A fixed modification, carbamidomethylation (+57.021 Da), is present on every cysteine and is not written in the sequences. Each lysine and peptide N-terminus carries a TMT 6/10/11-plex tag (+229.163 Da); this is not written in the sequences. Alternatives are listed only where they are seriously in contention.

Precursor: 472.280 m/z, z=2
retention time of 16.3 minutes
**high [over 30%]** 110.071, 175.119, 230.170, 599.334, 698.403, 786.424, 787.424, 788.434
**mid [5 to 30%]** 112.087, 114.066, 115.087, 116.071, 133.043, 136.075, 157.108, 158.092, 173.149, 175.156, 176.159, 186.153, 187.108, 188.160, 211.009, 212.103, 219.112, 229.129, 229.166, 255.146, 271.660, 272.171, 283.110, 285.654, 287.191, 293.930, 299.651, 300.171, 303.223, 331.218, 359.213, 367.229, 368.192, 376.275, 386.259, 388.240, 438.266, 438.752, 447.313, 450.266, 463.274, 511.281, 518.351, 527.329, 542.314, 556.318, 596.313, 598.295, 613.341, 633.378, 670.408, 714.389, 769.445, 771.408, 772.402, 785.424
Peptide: TGPGGVAR [confident, 99%]
Modified residues: only the fixed ones | Elemental formula: C37[13C]4H71N12[15N]O12 | Theoretical neutral mass: 942.5450 Da | Explained intensity: 44% | Cleavages seen: 6 of 7 | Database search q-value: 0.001 | Source protein: Coagulation factor XII (F12, Q80YC5) | Location: 153-160 | Order not fixed by the main ion series: P3-G4
Marked peaks: 175.119 is y1; 556.318 is y6; 613.341 is y7; 331.218 is b1; 388.240 is b2; 542.314 is b4; 599.334 is b5; 698.403 is b6; 769.445 is b7; 157.108 is y1-H2O; 158.092 is y1-NH3; 229.129 is y2-NH3; 596.313 is y7-NH3; 303.223 is a1; 670.408 is a6; 463.274 is precursor-H2O²⁺; 212.103 is GPG internal; 112.087 is immonium R-NH3; 230.170 is intact tag

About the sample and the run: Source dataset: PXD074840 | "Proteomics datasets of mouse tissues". The specimen is from Mus musculus. Experimental condition: strain: C57BL/6N; sex: male and female mixed in TMT set. The digest was prepared with trypsin. Spectra were acquired by HCD fragmentation; the instrument was Orbitrap Exploris 240.